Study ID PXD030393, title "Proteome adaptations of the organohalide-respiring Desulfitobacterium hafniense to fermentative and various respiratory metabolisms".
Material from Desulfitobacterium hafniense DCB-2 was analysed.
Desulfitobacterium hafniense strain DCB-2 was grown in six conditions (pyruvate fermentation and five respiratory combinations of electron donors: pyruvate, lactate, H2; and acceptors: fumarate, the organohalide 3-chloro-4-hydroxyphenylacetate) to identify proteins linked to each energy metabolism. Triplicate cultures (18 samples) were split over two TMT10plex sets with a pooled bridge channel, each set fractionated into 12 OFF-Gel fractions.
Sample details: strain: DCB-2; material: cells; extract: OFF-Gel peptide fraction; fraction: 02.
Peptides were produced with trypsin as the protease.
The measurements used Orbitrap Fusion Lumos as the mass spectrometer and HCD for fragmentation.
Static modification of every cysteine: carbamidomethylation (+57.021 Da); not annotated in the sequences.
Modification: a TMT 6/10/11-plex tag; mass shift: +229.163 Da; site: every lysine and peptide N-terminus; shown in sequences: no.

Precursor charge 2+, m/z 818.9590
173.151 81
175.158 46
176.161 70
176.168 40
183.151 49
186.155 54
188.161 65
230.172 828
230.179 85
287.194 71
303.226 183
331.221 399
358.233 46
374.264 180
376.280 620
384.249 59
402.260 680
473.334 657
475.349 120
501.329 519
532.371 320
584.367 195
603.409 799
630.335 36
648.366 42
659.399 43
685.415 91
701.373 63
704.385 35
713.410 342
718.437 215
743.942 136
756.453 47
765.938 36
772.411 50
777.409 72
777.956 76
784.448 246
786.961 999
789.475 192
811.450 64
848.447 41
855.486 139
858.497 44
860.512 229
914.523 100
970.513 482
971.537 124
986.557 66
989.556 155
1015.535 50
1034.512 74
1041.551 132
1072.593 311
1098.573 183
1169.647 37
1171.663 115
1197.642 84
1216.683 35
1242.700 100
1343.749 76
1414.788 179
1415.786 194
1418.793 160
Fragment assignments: 230.172: tag ion, 303.226: a(1), 331.221: b(1), 374.264: a(2), 376.280: y(1), 384.249: b(2)-H2O, 402.260: b(2), 473.334: a(3), 475.349: y(2), 501.329: b(3), 532.371: y(3), 584.367: b(4)-CH4SO, 603.409: y(4), 648.366: b(4), 713.410: b(5)-CH4SO, 718.437: y(5), 777.409: b(5), 784.448: b(6)-CH4SO, 786.961: precursor-CH4SO++, 789.475: y(6), 848.447: b(6), 855.486: b(7)-CH4SO, 860.512: y(7), 970.513: b(8)-CH4SO, 971.537: y(8)-H2O, 989.556: y(8), 1034.512: b(8), 1041.551: b(9)-CH4SO, 1072.593: y(9)-CH4SO, 1098.573: b(10)-CH4SO, 1171.663: y(10)-CH4SO, 1197.642: b(11)-CH4SO, 1242.700: y(11)-CH4SO
Likeliest peptide: TAVM[+15.9949]EAADAGVK (0.99)
Chemical formula: C64[13C]8H123N15[15N]2O23S; Explained intensity: 82%; Bond coverage: 11 of 11; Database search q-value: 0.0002; Organism: Desulfitobacterium hafniense; Precursor neutral mass: 1635.903 Da; Residues the ladder does not order: none